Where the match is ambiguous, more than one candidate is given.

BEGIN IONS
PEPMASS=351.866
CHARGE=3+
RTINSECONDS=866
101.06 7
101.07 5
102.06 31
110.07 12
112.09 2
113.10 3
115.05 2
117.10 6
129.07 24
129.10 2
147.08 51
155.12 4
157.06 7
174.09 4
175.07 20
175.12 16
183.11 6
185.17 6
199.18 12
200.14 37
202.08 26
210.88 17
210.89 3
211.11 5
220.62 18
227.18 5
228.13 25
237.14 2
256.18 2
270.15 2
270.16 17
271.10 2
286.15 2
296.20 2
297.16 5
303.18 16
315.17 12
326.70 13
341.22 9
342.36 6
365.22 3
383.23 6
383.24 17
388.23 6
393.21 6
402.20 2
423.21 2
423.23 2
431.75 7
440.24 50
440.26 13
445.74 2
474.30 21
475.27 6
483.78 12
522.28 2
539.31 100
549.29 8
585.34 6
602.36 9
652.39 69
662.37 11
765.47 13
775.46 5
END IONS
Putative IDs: {"SSNLIVHQR": 0.80, "SSNLLVHQR": 0.15}
Precursor neutral mass: 1052.576 Da
Fragment assignments under the best match: {"y4": 539.31, "y5": 652.39, "a2": 147.08, "y3": 440.24, "internal NL-CO": 200.14, "internal SN": 202.08, "internal NL": 228.13, "b2": 175.07, "y3++": 220.62, "y4++": 270.16, "y6++": 383.24, "y1": 175.12, "y2": 303.18, "y7++": 440.26, "y6": 765.47, "y5++": 326.70, "internal SNL": 315.17, "immonium H": 110.07, "y8++": 483.78, "internal LI-CO": 199.18, "internal NLI": 341.22, "y7-NH3++": 431.75, "b2-H2O": 157.06, "y8-NH3++": 475.27, "immonium Q": 101.07, "internal LI": 227.18, "internal SNL-H2O": 297.16, "internal SN-CO": 174.09, "y2-NH3": 286.15, "y4-NH3": 522.28, "y3-NH3": 423.21, "b3-H2O": 271.10, "b4": 402.20, "internal VH": 237.14, "immonium R-NH3": 112.09}

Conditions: Origin (species): Homo sapiens. Sample details: strain: U2OS; material: cells; method: Q Exactive HF; fraction: F4. MS2 fragmentation method: HCD.